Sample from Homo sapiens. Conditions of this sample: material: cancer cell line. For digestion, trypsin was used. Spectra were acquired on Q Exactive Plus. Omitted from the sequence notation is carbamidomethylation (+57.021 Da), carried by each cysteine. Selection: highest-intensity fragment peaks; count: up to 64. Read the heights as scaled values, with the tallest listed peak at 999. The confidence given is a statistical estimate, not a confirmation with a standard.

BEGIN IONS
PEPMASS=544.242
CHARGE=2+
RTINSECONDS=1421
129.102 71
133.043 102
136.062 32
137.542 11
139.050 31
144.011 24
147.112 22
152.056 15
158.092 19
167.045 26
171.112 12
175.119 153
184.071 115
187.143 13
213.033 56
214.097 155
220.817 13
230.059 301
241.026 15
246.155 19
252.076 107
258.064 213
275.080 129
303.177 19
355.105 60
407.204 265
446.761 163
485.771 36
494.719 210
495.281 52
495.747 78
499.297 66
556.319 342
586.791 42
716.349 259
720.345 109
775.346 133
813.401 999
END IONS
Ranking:
1) CNPCGPVQR (99%)
Modifications: only the fixed ones; Matched intensity: 54%; Bond coverage: 6 of 8; Protein match: Heterogeneous nuclear ribonucleoprotein L (HNRNPL, P14866); Residues: 215-223; Organism: Homo sapiens; Peptide ends: one end was not made by the enzyme; Stretches of unproven order: C1-N2, P6-V7
Annotation:
  133.043 a1
  158.092 y1-NH3
  175.119 y1
  275.080 b2
  303.177 y2
  355.105 b3-NH3
  407.204 y7²⁺
  499.297 y4
  556.319 y5
  716.349 y6
  813.401 y7